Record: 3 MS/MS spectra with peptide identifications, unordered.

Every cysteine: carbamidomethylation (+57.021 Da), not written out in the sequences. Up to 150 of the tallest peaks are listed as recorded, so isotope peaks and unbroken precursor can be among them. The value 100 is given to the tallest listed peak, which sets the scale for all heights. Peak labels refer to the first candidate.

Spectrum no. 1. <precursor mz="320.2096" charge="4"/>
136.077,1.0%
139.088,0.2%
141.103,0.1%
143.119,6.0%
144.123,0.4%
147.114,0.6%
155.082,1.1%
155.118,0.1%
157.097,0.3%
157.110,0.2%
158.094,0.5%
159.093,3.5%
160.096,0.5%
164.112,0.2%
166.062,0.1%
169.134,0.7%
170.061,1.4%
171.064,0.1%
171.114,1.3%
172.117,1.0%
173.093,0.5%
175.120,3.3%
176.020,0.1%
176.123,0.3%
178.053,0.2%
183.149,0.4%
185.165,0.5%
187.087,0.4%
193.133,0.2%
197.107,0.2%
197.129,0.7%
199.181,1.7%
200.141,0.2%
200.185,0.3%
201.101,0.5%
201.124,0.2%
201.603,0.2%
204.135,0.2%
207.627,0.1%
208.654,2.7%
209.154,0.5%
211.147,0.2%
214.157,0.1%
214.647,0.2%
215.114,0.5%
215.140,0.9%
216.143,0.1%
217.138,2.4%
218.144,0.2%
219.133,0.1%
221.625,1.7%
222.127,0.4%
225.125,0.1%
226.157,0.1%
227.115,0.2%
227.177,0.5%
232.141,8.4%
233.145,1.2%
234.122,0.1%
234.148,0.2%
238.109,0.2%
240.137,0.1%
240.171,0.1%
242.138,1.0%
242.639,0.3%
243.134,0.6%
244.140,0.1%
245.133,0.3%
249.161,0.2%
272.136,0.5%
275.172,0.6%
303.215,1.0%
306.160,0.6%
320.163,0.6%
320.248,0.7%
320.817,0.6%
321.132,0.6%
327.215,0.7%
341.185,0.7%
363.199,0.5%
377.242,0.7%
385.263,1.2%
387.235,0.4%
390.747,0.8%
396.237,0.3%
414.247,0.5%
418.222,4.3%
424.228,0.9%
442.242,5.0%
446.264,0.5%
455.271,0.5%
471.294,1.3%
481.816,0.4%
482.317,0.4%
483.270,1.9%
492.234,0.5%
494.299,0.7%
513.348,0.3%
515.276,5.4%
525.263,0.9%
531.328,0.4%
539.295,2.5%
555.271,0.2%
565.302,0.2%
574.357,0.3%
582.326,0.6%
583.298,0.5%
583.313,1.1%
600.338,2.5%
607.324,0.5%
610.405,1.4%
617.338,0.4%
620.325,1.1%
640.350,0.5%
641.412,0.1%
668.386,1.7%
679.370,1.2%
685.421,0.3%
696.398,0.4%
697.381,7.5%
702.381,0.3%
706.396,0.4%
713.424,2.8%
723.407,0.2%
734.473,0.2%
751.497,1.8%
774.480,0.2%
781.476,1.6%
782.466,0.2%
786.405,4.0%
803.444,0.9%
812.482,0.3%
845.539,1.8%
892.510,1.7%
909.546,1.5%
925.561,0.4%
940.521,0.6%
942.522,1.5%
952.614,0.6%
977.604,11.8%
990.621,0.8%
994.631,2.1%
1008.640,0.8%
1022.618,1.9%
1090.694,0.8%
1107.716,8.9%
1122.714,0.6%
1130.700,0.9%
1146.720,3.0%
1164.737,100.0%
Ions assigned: y10 at 1164.737; y8-NH3 at 977.604; y9 at 1107.716; a2 at 143.119; y1 at 175.120; y10-H2O at 1146.720; y8 at 994.631; y6 at 751.497; b2 at 171.114; y9-NH3 at 1090.694; b9 at 990.621; y1-NH3 at 158.094; int GLSR at 414.247; a2 13C at 144.123; y1 13C at 176.123; y10-NH3^2+ at 574.357; y3^2+ at 193.133; y6-NH3 at 734.473; int LS at 201.124; y1-H2O at 157.110; int SR at 244.140
Peptide call: LGLSRPLRPLR (confidence 99%)
Molecular formula: C57H104N20O13
Organism: Homo sapiens

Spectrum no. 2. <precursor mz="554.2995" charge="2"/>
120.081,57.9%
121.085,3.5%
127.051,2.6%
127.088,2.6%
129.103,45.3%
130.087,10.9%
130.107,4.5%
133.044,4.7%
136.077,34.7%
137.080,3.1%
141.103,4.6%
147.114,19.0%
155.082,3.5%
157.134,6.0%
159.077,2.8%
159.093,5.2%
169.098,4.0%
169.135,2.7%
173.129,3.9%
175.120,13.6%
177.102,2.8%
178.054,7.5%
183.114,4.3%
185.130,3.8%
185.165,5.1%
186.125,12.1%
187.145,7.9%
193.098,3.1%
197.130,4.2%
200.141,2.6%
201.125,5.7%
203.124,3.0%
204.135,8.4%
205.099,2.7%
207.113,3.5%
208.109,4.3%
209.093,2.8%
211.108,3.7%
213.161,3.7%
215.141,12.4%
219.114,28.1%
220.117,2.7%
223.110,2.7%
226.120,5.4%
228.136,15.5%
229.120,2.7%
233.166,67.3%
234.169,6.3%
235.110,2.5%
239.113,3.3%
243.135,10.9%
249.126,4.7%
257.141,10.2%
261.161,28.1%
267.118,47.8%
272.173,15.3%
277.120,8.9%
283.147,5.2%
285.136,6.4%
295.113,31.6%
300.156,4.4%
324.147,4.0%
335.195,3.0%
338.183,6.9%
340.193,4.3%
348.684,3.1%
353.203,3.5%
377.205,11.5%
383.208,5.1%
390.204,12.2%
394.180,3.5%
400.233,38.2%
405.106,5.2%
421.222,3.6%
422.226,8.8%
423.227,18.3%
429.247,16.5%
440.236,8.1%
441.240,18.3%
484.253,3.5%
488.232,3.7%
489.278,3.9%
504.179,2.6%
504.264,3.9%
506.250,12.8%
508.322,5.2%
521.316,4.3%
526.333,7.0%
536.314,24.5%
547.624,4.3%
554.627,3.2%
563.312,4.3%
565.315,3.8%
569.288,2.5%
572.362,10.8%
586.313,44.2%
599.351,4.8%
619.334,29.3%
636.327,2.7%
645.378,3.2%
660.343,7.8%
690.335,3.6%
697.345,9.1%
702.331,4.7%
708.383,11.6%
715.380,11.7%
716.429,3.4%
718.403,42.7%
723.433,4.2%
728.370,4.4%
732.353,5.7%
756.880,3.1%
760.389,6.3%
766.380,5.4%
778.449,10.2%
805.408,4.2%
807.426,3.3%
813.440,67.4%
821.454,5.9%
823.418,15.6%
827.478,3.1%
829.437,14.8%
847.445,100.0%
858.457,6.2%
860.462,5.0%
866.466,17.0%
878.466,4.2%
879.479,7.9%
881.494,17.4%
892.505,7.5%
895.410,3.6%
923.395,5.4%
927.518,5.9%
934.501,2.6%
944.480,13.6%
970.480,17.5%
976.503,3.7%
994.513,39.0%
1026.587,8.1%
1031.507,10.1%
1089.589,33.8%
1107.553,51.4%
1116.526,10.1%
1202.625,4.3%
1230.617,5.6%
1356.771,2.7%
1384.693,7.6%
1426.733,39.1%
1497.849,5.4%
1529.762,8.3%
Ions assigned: y7 at 847.445; a2 at 233.166; F immonium at 120.081; y1-H2O at 129.103; y6 at 718.403; y8 at 994.513; y5 at 619.334; b2 at 261.161; y1 at 147.114; y7-H2O at 829.437; y4 at 506.250; b3 at 390.204; y3 at 377.205; y1-NH3 at 130.087; a2 13C at 234.169; y1-H2O 13C at 130.107; b4 at 489.278; y8-H2O at 976.503; F immonium 13C at 121.085
Peptide call: LFEVIETEK (confidence 99%)
Molecular formula: C51H82N10O17

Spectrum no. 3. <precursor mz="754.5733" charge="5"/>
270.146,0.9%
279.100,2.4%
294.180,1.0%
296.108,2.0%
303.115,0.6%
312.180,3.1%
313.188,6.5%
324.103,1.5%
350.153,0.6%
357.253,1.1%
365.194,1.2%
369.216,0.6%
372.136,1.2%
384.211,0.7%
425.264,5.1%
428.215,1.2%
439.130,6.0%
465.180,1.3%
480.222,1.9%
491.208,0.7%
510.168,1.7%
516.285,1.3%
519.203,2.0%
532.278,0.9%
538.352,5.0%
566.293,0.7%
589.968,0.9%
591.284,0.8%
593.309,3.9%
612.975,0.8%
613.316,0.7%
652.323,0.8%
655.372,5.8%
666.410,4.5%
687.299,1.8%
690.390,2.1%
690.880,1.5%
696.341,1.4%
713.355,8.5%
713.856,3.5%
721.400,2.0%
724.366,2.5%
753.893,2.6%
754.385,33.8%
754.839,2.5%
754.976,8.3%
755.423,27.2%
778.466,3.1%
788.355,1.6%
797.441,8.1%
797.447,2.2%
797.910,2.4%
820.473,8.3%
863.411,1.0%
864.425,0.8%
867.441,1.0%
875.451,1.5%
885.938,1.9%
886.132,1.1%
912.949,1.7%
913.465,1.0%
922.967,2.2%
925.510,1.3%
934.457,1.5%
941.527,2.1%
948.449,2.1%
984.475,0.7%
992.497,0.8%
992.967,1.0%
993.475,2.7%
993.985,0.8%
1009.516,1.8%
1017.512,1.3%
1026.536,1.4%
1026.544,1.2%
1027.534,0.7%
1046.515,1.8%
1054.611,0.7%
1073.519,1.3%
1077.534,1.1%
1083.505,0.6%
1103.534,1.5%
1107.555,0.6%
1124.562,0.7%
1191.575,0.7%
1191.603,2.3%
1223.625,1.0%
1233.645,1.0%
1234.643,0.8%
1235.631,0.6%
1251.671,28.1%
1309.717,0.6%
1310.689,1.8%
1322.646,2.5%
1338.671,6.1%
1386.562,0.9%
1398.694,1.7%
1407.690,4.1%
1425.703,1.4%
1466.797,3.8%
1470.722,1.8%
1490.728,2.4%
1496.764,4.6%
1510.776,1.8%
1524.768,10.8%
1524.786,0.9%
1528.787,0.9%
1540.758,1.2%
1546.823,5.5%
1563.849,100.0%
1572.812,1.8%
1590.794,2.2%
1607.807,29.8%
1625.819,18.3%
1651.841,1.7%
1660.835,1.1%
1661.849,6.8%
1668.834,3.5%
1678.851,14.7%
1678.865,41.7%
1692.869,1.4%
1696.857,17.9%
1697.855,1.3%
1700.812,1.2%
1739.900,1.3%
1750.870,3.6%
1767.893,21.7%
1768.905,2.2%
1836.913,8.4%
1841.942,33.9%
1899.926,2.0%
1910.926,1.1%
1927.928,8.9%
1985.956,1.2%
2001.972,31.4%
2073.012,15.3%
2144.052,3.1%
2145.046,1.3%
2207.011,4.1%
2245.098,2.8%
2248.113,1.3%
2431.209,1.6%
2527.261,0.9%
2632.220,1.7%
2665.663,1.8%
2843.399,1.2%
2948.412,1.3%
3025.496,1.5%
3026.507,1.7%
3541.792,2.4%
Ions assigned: y13 at 1563.849; y14 at 1678.865; y15 at 1841.942; y16 at 2001.972; b14-H2O at 1607.807; y10 at 1251.671; b16 at 1767.893; b14 at 1625.819; b15 at 1696.857; y17 at 2073.012; b15-H2O at 1678.851; b13 at 1524.768; b17 at 1927.928; b12^2+ at 713.355; b7 at 820.473; y14-NH3 at 1661.849; int PSK at 313.188; b11 at 1338.671; int CYD at 439.130; y13-NH3 at 1546.823; y3 at 425.264; y4 at 538.352; y5 at 666.410; b12-H2O at 1407.690; b5 at 593.309; y12 at 1466.797; b16-NH3 at 1750.870; b12^2+ 13C at 713.856; y2 at 312.180; y18 at 2144.052; y19 at 2245.098; int YD at 279.100; b10 at 1191.603; b16 13C at 1768.905; y6 at 797.447; y11^2+ at 690.390; int PCNF at 519.203; b6 at 721.400; int CY-CO at 296.108; a17 at 1899.926; b4 at 480.222; int ACYD at 510.168; y21 at 2431.209; b16-H2O^2+ at 875.451; int CY at 324.103; b12 at 1425.703; y7 at 925.510; y18 13C at 2145.046; b15 13C at 1697.855; a16 at 1739.900; b3 at 365.194; int PCN at 372.136; int DPSK at 428.215; b16^3+ at 589.968; b15^3+ at 566.293; int AAC at 303.115
Peptide call: LNHDLKVPCNFSVTAACYDPSKPQTQMQLIHR (confidence 99%)
Molecular formula: C163H258N48O49S3
Organism: Homo sapiens

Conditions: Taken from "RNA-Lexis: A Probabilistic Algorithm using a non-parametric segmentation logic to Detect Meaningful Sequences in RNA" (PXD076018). Source organism: Homo sapiens. Digestion protease: trypsin. Measurements were performed with Orbitrap Exploris 480 as the instrument. The software merged each recognised isotope cluster into one peak at charge 1.